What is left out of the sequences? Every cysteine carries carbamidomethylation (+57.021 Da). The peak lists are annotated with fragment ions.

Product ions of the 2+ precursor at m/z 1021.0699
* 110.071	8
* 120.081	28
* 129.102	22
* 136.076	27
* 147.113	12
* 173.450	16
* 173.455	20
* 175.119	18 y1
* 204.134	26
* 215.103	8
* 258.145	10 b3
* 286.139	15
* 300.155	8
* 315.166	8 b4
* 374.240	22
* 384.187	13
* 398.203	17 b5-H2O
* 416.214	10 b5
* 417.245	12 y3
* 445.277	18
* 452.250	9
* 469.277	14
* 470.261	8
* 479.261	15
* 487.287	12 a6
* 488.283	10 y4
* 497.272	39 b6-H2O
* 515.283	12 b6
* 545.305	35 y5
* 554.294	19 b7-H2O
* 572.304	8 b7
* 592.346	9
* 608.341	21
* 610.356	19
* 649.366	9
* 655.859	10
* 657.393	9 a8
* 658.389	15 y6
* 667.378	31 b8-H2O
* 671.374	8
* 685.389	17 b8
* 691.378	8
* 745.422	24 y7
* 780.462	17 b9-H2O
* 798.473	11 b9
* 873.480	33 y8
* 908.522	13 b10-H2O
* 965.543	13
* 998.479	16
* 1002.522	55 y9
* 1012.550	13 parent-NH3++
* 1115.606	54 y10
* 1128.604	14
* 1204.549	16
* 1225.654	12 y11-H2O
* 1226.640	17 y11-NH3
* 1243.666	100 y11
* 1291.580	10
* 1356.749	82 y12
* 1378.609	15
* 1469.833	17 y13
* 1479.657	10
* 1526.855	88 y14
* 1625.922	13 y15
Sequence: GLSGTVGLIQLEQSLGALER, 0.99
Modifications: none
Formula: C88H153N25O30
Theoretical neutral mass: 2040.1215 Da
Backbone bonds with an ion: 16 of 19
Protein: Response regulator (SMUL_2080, A0AA86E059)
Order not fixed by the main ion series: G1-S3, L18-E19

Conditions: The study covers Sulfurospirillum multivorans and Sulfurospirillum cavolei NBRC 109482. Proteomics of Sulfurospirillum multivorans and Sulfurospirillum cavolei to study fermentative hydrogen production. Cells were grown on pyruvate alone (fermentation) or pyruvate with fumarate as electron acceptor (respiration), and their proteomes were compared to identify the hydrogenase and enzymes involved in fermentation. The sample: material: cells; extract: crude extract, short SDS gel cleanup. enzyme=trypsin. The instrument was Orbitrap Fusion, and the fragmentation method was HCD.